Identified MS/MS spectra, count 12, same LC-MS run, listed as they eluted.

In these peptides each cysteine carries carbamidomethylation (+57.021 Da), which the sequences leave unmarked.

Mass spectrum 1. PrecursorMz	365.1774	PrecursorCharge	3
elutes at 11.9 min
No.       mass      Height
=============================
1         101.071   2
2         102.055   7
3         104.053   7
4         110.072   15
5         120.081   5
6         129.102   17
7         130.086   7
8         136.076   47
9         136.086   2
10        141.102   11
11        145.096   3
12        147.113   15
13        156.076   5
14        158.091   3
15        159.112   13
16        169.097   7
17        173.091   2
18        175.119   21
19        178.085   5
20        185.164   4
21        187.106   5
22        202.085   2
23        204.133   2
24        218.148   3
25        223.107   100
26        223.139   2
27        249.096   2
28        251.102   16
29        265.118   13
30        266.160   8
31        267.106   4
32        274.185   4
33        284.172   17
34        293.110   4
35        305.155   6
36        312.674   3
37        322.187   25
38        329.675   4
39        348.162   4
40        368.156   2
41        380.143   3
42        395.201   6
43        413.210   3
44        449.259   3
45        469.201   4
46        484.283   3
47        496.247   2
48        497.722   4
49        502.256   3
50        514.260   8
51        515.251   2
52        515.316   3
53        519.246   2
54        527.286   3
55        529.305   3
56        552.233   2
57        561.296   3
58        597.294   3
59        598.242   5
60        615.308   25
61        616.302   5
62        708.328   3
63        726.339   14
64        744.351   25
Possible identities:
1. VSYETTEHK (very high, 99%)
Ions assigned:
mz,ion
147.113,y1
284.172,y2
413.210,y3
514.260,y4
615.308,y5
744.351,y6
497.722,y8++
187.106,b2
129.102,y1-H2O
130.086,y1-NH3
266.160,y2-H2O
395.201,y3-H2O
496.247,y4-H2O
597.294,y5-H2O
726.339,y6-H2O
169.097,b2-H2O
159.112,a2
368.156,int TEH
380.143,int SYE
469.201,int TTEH
102.055,E immonium
110.072,H immonium
136.076,Y immonium

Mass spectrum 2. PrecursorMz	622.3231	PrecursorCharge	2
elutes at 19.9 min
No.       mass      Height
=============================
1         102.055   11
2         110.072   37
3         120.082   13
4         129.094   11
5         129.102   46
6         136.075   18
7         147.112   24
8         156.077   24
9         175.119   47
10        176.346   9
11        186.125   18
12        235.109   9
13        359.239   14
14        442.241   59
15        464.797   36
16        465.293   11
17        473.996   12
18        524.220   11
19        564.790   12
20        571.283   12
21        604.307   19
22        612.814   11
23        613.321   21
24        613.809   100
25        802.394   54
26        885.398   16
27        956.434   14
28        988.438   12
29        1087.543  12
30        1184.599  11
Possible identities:
1. RVADEQGEALR (very high, 99%)
From protein: DUF7798 domain-containing protein (AXG93_2651s1210, A0A176WKM9) | Location: 469-479
Ions assigned:
mz,ion
175.119,y1
359.239,y3
802.394,y7
1087.543,y10
442.241,b4
571.283,b5
885.398,b8
956.434,b9
613.321,p-H2O++
613.809,p-NH3++
102.055,E immonium

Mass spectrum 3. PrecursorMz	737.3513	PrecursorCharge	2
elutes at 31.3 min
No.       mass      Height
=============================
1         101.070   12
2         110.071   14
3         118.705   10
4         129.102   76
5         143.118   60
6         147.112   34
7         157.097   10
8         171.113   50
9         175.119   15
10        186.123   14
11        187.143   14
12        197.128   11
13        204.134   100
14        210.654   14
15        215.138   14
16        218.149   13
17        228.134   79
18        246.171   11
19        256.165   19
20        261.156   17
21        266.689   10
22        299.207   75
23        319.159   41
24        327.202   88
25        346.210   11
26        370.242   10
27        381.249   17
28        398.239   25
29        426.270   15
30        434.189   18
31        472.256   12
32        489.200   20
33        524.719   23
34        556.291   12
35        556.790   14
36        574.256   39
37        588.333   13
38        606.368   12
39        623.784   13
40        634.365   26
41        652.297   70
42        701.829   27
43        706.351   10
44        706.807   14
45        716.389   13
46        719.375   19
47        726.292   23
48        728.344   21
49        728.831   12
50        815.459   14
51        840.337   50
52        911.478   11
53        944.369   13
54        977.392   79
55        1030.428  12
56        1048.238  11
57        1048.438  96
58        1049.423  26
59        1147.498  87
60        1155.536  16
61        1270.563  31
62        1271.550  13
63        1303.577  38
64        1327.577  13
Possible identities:
1. AVGVVAHNYEDDGK (very high, 99%)
From protein: AAA+ ATPase domain-containing protein (AXG93_2752s1710, A0A176VWA3) | Location: 602-615
Ions assigned:
mz,ion
147.112,y1
204.134,y2
319.159,y3
434.189,y4
726.292,y6
840.337,y7
977.392,y8
489.200,y8++
1048.438,y9
524.719,y9++
1147.498,y10
574.256,y10++
623.784,y11++
1303.577,y12
652.297,y12++
701.829,y13++
171.113,b2
228.134,b3
327.202,b4
426.270,b5
634.365,b7
911.478,b9
1155.536,b11
1270.563,b12
1327.577,b13
129.102,y1-H2O
186.123,y2-H2O
1030.428,y9-H2O
143.118,a2
299.207,a4
606.368,a7
728.344,p-H2O++
728.831,p-NH3++
157.097,int VG
256.165,int VGV
110.071,H immonium

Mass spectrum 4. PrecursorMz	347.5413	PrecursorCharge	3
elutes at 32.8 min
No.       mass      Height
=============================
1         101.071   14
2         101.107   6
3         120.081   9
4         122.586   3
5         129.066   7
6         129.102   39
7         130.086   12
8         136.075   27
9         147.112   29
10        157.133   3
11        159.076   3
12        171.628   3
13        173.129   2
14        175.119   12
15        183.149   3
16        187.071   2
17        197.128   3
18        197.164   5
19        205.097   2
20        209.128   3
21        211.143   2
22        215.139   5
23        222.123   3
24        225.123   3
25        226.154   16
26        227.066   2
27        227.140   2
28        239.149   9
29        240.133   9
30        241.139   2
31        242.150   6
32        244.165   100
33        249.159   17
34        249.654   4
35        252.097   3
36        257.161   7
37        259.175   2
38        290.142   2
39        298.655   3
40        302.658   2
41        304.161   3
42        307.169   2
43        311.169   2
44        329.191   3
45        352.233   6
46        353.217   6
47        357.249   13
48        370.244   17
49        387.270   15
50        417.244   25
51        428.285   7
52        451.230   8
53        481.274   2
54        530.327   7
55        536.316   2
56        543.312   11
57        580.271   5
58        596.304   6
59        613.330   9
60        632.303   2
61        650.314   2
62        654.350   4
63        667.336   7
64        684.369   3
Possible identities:
1. KQLQDALPK (very high, 99%)
Ions assigned:
mz,ion
147.112,y1
244.165,y2
122.586,y2++
357.249,y3
428.285,y4
543.312,y5
257.161,b2
370.244,b3
249.654,b4++
613.330,b5
307.169,b5++
684.369,b6
129.102,y1-H2O
130.086,y1-NH3
226.154,y2-H2O
227.140,y2-NH3
654.350,y6-NH3
239.149,b2-H2O
240.133,b2-NH3
120.081,b2-H2O++
352.233,b3-H2O
353.217,b3-NH3
481.274,b4-NH3
241.139,b4-NH3++
596.304,b5-NH3
298.655,b5-NH3++
667.336,b6-NH3
101.107,a1
159.076,int DA-CO
183.149,int LP-CO
187.071,int DA
211.143,int LP
242.150,int QL
101.071,Q immonium

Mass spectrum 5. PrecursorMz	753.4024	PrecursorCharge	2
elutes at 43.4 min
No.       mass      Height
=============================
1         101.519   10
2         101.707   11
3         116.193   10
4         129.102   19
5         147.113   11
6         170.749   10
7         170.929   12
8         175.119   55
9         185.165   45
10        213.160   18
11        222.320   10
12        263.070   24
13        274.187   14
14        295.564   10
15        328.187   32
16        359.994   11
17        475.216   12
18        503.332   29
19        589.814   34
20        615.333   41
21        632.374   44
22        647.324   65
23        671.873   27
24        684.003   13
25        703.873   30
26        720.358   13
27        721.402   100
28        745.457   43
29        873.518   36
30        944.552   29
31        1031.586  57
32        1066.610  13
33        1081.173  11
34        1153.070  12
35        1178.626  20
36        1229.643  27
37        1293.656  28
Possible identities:
1. VLDM(ox)SAQLETVKR (very high, 99%)
Ions assigned:
mz,ion
175.119,y1
503.332,y4
632.374,y5
745.457,y6
873.518,y7
944.552,y8
1031.586,y9
1178.626,y10
589.814,y10++
1293.656,y11
647.324,y11++
703.873,y12++
213.160,b2
328.187,b3
475.216,b4
1229.643,y11-CH4SO
615.333,y11-CH4SO++
671.873,y12-CH4SO++
185.165,a2
721.402,p-CH4SO++
263.070,int DM(ox)

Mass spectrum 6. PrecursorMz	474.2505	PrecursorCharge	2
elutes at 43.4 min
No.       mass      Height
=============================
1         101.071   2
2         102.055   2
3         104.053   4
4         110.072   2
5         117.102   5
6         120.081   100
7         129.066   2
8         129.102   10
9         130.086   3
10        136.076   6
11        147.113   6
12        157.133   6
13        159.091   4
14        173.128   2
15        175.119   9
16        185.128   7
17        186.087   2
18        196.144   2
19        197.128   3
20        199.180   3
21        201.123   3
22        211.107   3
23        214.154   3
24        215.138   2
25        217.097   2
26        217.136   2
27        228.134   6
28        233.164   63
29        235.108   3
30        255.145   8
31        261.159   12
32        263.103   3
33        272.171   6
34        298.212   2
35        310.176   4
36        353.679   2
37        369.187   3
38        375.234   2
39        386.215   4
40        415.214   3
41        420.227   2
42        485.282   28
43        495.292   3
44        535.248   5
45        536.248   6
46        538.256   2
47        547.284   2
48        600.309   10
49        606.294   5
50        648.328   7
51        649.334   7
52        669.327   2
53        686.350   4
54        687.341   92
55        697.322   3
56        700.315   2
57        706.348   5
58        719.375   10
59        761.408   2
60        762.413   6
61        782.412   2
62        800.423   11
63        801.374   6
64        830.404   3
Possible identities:
1. FLSDVNPR (very high, 99%)
Ions assigned:
mz,ion
175.119,y1
272.171,y2
386.215,y3
485.282,y4
600.309,y5
687.341,y6
800.423,y7
261.159,b2
255.145,y2-NH3
369.187,y3-NH3
669.327,y6-H2O
782.412,y7-H2O
233.164,a2
173.128,int LS-CO
201.123,int LS
120.081,F immonium

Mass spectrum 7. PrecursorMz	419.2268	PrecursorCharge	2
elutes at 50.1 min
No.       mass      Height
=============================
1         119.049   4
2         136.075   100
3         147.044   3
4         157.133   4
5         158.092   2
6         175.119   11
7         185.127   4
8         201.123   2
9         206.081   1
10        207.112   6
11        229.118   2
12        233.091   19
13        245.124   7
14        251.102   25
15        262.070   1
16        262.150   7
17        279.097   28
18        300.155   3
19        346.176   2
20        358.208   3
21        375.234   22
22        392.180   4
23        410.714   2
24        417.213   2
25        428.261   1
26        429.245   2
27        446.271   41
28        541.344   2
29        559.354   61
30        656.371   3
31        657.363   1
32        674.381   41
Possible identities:
1. YDLALSR (very high, 99%)
Ions assigned:
mz,ion
175.119,y1
262.150,y2
375.234,y3
446.271,y4
559.354,y5
674.381,y6
279.097,b2
392.180,b3
158.092,y1-NH3
245.124,y2-NH3
358.208,y3-NH3
428.261,y4-H2O
429.245,y4-NH3
541.344,y5-H2O
656.371,y6-H2O
251.102,a2
410.714,p-NH3++
157.133,int LA-CO
185.127,int LA
201.123,int LS
229.118,int DL
300.155,int DLA
136.075,Y immonium

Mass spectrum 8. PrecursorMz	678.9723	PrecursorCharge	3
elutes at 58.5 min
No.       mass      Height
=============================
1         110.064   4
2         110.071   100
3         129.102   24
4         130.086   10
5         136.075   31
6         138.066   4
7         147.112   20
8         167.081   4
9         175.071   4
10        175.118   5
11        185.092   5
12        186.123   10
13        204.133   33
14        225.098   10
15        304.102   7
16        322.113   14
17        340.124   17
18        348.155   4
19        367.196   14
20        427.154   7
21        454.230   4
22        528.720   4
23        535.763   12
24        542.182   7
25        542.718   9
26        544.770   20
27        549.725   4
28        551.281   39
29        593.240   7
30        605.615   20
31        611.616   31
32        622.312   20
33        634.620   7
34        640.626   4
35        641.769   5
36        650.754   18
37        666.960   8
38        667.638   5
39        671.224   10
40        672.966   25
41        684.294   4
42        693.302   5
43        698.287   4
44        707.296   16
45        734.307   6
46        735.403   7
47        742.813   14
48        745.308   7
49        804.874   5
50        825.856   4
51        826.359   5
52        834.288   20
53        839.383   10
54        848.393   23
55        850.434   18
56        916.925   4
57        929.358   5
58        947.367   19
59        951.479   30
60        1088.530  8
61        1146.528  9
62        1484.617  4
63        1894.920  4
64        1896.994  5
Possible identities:
1. DSHSDEYLHTDLAPSYGK (very high, 99%)
From protein: Uncharacterized protein (MARPO_0465s0001, A0A2R6VYS1) | Location: 34-51
Ions assigned:
mz,ion
147.112,y1
204.133,y2
367.196,y3
454.230,y4
551.281,y5
622.312,y6
735.403,y7
850.434,y8
951.479,y9
1088.530,y10
544.770,y10++
804.874,y14++
848.393,y15++
916.925,y16++
611.616,y16+++
640.626,y17+++
340.124,b3
427.154,b4
542.182,b5
671.224,b6
834.288,b7
947.367,b8
542.718,b9++
593.240,b10++
650.754,b11++
707.296,b12++
1484.617,b13
742.813,b13++
129.102,y1-H2O
130.086,y1-NH3
186.123,y2-H2O
535.763,y10-H2O++
839.383,y15-H2O++
322.113,b3-H2O
929.358,b8-H2O
698.287,b12-H2O++
825.856,b15-H2O++
175.071,a2
672.966,p-H2O+++
167.081,int PS-H2O
185.092,int PS
225.098,int SH
348.155,int PSY
110.071,H immonium
136.075,Y immonium
826.359,b15-H2O++ M+1

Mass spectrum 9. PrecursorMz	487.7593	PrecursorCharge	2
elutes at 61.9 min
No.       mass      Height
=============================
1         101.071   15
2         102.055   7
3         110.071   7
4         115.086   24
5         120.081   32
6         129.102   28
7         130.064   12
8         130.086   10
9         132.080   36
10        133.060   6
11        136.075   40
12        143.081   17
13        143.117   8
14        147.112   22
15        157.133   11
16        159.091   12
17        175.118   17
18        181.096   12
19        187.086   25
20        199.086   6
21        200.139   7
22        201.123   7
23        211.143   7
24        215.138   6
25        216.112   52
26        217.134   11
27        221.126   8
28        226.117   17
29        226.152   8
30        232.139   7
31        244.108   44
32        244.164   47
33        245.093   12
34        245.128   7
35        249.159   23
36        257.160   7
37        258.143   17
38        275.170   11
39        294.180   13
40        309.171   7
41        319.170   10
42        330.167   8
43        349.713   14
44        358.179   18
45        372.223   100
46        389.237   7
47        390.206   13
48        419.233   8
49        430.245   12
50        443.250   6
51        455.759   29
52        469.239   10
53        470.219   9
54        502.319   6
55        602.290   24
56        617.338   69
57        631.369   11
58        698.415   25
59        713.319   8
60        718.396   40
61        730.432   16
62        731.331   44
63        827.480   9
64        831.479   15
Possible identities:
1. M(ox)PLPTFPR (very high, 99%)
From protein: SHSP domain-containing protein (AXG93_40s1080, A0A176WD40) | Location: 33-40
Ions assigned:
mz,ion
175.118,y1
419.233,y3
617.338,y5
309.171,y5++
730.432,y6
827.480,y7
245.093,b2
358.179,b3
181.096,b2-CH4SO
294.180,b3-CH4SO
455.759,p-CH4SO++
120.081,F immonium

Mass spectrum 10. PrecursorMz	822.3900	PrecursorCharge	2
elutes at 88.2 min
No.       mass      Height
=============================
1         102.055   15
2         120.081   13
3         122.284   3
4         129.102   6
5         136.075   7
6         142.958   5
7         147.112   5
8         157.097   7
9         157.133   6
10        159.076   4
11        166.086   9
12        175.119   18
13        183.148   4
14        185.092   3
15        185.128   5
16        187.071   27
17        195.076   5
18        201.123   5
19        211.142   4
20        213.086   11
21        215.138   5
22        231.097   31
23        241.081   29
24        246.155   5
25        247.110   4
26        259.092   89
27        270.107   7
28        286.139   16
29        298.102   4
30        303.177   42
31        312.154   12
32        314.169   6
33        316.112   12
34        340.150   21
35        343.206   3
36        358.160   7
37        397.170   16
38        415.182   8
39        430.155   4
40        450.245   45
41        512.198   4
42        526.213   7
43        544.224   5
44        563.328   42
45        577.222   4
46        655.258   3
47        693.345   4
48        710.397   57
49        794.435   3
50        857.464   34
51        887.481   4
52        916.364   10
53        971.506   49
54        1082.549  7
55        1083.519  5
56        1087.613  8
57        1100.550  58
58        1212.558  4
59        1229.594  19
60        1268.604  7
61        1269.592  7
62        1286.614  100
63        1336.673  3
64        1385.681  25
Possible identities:
1. EEVGEENFFLFGAR (very high, 99%)
From protein: Alpha-1,4 glucan phosphorylase (AXG93_4145s1050, A0A176WM91) | Location: 815-828
Ions assigned:
mz,ion
175.119,y1
246.155,y2
303.177,y3
450.245,y4
563.328,y5
710.397,y6
857.464,y7
971.506,y8
1100.550,y9
1229.594,y10
1286.614,y11
1385.681,y12
693.345,y12++
259.092,b2
358.160,b3
415.182,b4
544.224,b5
1082.549,y9-H2O
1083.519,y9-NH3
1212.558,y10-NH3
1268.604,y11-H2O
1269.592,y11-NH3
241.081,b2-H2O
340.150,b3-H2O
397.170,b4-H2O
526.213,b5-H2O
655.258,b6-H2O
916.364,b8-H2O
102.055,a1
231.097,a2
129.102,int VG-CO
157.097,int VG
159.076,int GE-CO
187.071,int GE
286.139,int EVG
298.102,int GEE-H2O
316.112,int GEE
430.155,int GEEN
120.081,F immonium

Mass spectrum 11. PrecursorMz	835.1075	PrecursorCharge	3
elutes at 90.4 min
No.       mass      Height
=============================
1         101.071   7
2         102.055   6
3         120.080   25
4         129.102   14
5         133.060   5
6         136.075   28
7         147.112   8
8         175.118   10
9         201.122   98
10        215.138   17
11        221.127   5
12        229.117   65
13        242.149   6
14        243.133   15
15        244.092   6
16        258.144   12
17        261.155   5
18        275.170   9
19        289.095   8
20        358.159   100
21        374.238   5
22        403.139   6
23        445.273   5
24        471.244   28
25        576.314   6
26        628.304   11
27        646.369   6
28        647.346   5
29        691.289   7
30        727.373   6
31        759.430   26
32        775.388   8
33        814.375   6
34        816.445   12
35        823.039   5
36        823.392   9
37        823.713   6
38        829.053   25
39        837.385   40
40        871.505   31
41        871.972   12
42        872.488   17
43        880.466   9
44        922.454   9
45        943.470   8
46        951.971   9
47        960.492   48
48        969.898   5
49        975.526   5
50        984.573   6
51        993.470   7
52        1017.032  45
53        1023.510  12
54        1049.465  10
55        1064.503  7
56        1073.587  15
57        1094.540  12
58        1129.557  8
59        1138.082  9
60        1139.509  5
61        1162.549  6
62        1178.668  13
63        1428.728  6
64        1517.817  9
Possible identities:
1. DIEILCQNPELGHLPVVMAVQK (very high, 99%)
Ions assigned:
mz,ion
147.112,y1
275.170,y2
374.238,y3
445.273,y4
576.314,y5
871.505,y8
984.573,y9
1178.668,y11
646.369,y12++
1517.817,y14
759.430,y14++
816.445,y15++
880.466,y16++
960.492,y17++
1017.032,y18++
1073.587,y19++
1138.082,y20++
229.117,b2
358.159,b3
471.244,b4
129.102,y1-H2O
258.144,y2-NH3
871.972,y16-NH3++
951.971,y17-NH3++
201.122,a2
215.138,int IE-CO
243.133,int IE
289.095,int CQ
403.139,int CQN
647.346,int PELGHL
101.071,Q immonium
102.055,E immonium

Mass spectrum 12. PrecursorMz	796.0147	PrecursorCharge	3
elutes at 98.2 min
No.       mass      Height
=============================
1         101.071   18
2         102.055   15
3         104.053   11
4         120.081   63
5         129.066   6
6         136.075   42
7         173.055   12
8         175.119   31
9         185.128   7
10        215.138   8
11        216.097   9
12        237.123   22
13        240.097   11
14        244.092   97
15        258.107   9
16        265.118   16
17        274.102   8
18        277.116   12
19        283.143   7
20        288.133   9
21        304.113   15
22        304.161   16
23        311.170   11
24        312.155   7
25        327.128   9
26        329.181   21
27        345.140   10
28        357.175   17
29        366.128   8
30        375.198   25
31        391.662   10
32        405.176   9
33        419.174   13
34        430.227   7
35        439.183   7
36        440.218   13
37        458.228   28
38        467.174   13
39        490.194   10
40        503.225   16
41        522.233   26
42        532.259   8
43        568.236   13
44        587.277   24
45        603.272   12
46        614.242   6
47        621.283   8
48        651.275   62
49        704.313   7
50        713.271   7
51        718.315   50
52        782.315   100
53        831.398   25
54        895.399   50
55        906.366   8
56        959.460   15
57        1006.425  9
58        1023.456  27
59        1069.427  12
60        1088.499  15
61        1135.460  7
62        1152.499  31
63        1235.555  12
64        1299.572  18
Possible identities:
1. GDALTYTSDYFEQLMEM(ox)AER (very high, 99%)
From protein: glutamate--tRNA ligase (AXG93_3217s1490, A0A176VXX8) | Location: 279-298
Ions assigned:
mz,ion
175.119,y1
304.161,y2
375.198,y3
522.233,y4
651.275,y5
782.315,y6
391.662,y6++
895.399,y7
1023.456,y8
1152.499,y9
1299.572,y10
173.055,b2
244.092,b3
357.175,b4
458.228,b5
621.283,b6
587.277,y5-CH4SO
718.315,y6-CH4SO
831.398,y7-CH4SO
959.460,y8-CH4SO
1006.425,y8-NH3
503.225,y8-H2O++
1088.499,y9-CH4SO
568.236,y9-NH3++
440.218,b5-H2O
603.272,b6-H2O
216.097,a3
329.181,a4
430.227,a5
185.128,int AL
215.138,int LT
237.123,int TY-CO
240.097,int EQ-H2O
258.107,int EQ
265.118,int TY
277.116,int FE
304.113,int TSD
366.128,int SDY
405.176,int FEQ
467.174,int YTSD
101.071,Q immonium
102.055,E immonium
104.053,M immonium
120.081,F immonium
136.075,Y immonium

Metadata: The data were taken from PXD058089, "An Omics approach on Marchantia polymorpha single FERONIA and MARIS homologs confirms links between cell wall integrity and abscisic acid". Organism(s): Marchantia polymorpha. The proteins underwent trypsin digestion. The mass spectrometer used was Q Exactive Plus, with HCD as the fragmentation method.